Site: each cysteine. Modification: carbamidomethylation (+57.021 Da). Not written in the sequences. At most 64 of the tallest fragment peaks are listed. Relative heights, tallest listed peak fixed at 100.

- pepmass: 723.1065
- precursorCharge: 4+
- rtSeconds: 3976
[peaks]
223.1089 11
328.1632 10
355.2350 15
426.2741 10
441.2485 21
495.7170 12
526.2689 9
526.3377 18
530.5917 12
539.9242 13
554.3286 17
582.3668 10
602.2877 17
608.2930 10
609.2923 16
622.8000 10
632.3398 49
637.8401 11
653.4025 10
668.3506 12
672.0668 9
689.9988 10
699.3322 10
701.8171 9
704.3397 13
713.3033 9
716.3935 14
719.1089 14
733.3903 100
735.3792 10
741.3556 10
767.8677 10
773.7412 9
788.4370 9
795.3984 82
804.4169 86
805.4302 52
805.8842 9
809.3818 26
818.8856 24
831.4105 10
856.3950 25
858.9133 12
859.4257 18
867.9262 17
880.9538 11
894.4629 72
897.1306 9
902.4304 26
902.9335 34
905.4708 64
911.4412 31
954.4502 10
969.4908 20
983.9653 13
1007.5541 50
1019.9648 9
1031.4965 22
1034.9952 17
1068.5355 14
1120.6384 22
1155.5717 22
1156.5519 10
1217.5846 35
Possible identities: {"GKAEAHFDIHHYAGTVSYTATGWLEK": "90%"}
Modifications: none
Intensity explained: 42%
Backbone bonds with an ion: 10 of 25
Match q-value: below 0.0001
Peak labels: [(632.3398, "y5"), (733.3903, "y6"), (804.4169, "y7"), (905.4708, "y8"), (1068.5355, "y9"), (1155.5717, "y10"), (741.3556, "b7"), (856.3950, "b8"), (969.4908, "b9"), (767.8677, "b14 2+"), (867.9262, "b16 2+"), (911.4412, "b17 2+"), (526.2689, "y9-NH3 2+"), (809.3818, "b15-H2O 2+"), (858.9133, "b16-H2O 2+"), (902.4304, "b17-H2O 2+"), (902.9335, "b17-NH3 2+"), (983.9653, "b18-H2O 2+"), (1034.9952, "b19-NH3 2+")]

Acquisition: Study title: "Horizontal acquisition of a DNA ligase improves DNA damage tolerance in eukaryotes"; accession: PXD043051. In terms of species, the sample is from Adineta vaga. The sample: material: whole animal soluble protein extract. The peptides result from digestion with trypsin. Instrument for these spectra: timsTOF Pro.